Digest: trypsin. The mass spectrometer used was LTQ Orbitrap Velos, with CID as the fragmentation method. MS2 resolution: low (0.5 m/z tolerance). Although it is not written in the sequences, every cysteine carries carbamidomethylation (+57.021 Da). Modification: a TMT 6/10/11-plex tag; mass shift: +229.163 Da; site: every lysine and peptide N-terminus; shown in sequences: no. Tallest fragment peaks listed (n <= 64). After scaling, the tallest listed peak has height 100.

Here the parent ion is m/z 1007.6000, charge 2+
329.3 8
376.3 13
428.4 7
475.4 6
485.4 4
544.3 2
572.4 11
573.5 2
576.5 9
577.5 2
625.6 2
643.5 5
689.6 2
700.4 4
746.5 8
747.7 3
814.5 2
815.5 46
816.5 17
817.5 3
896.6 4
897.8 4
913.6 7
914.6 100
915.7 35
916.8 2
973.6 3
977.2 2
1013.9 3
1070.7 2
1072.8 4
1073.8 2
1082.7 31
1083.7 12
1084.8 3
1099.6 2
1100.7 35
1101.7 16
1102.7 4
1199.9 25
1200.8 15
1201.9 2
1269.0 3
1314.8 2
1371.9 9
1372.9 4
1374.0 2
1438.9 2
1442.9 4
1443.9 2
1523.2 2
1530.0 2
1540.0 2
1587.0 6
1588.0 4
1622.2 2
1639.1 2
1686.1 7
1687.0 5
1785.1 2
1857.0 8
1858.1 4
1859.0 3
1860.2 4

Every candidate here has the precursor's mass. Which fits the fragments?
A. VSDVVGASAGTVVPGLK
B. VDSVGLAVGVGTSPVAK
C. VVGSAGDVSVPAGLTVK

Candidate C. Series b and y, matched ions: 8 for A, 7 for B and 27 for C.

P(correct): 99%
Matched peaks: 329.3 b1; 376.3 y1; 428.4 b2; 475.4 y2; 485.4 b3; 572.4 b4; 573.5 b4 13C; 576.5 y3; 577.5 y3 13C; 625.6 b5-H2O; 643.5 b5; 689.6 y4; 700.4 b6; 746.5 y5; 815.5 b7; 816.5 b7 13C; 914.6 y7 or b8; 973.6 a9; 1082.7 b10-H2O; 1083.7 b10-H2O 13C; 1100.7 y9 or b10; 1199.9 y10; 1200.8 y10 13C; 1314.8 y11; 1371.9 y12; 1372.9 y12 13C; 1438.9 b14; 1442.9 y13; 1443.9 y13 13C; 1530.0 y14; 1540.0 b15; 1587.0 y15; 1588.0 y15 13C; 1639.1 b16; 1686.1 y16; 1687.0 y16 13C